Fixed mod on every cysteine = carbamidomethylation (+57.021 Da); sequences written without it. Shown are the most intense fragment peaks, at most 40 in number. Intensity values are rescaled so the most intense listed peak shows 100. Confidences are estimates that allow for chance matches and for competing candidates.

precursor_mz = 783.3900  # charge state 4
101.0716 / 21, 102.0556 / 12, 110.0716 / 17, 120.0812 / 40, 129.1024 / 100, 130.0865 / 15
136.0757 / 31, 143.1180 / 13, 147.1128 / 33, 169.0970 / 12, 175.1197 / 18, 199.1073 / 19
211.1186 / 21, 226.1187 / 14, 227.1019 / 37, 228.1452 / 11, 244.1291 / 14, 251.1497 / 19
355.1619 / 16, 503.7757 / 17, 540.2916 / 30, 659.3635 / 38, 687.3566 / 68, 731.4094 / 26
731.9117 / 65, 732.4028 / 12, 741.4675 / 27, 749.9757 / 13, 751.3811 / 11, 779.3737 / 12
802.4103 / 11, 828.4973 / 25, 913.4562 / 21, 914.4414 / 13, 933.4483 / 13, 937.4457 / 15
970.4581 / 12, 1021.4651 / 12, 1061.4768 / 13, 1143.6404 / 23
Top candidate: ARPSQFPEQSSSAQQN[+0.9840]GSVSDISPVQAAKK (65%) or ARPSQFPEQSSSAQQ[+0.9840]NGSVSDISPVQAAKK (10%) or ARPSQFPEQSSSAQ[+0.9840]QNGSVSDISPVQAAKK (10%) or ARPSQFPEQ[+0.9840]SSSAQQNGSVSDISPVQAAKK (5%)
Positional isomers that this scan does not fully resolve.
Precursor neutral mass: 3129.531 Da
Marked peaks (first sequence): 101.0716 is imm(Q); 102.0556 is imm(E); 120.0812 is imm(F); 129.1024 is y1-18; 130.0865 is y1-17; 147.1128 is y1; 211.1186 is b2-17; 226.1187 is int(GSV-18); 228.1452 is b2; 244.1291 is int(GSV); 355.1619 is int(PEQ); 540.2916 is b5; 659.3635 is a6; 687.3566 is b6; 741.4675 is y7; 828.4973 is y8; 913.4562 is b8; 1143.6404 is y11

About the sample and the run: The sample was obtained from Homo sapiens. The sample: material: peripheral blood mononuclear cells; treatment: untreated control; extract: nuclear proteins; method: Q Exactive LC-MS/MS. The digestion used trypsin. Fragmentation = HCD.